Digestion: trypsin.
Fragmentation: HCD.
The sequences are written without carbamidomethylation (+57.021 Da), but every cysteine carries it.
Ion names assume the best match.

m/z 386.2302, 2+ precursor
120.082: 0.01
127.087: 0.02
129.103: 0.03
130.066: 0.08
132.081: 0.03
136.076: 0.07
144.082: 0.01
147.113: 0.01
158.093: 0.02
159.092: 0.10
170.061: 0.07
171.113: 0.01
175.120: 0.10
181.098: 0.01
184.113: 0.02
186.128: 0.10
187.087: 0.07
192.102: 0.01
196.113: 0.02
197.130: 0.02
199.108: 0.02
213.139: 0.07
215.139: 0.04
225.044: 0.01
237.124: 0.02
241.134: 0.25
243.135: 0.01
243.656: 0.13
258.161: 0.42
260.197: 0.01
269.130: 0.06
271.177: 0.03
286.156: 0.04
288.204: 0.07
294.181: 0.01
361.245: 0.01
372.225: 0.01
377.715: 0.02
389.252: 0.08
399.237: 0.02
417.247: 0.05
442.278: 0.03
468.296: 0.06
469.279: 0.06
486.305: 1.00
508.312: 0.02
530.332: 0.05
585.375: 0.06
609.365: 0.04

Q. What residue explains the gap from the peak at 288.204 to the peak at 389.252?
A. A gap of 101.048 fits threonine (T), residue mass 101.048.

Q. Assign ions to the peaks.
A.
* 175.120 = y1 +R
* 288.204 = y2 +L
* 389.252 = y3 +T
* 486.305 = y4 +P
* 243.656 = y4++
* 585.375 = y5 +V
* 286.156 = b2 +WV
* 158.093 = y1-NH3
* 271.177 = y2-NH3
* 372.225 = y3-NH3
* 468.296 = y4-H2O
* 469.279 = y4-NH3
* 258.161 = a2
* 377.715 = precursor-NH3++
* 171.113 = int. PT-CO
* 181.098 = int. PT-H2O
* 197.130 = int. VP
* 199.108 = int. PT
* 215.139 = int. TL
* 159.092 = imm(W)

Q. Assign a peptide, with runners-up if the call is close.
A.
  WVPTLR [99%]

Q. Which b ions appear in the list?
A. b2.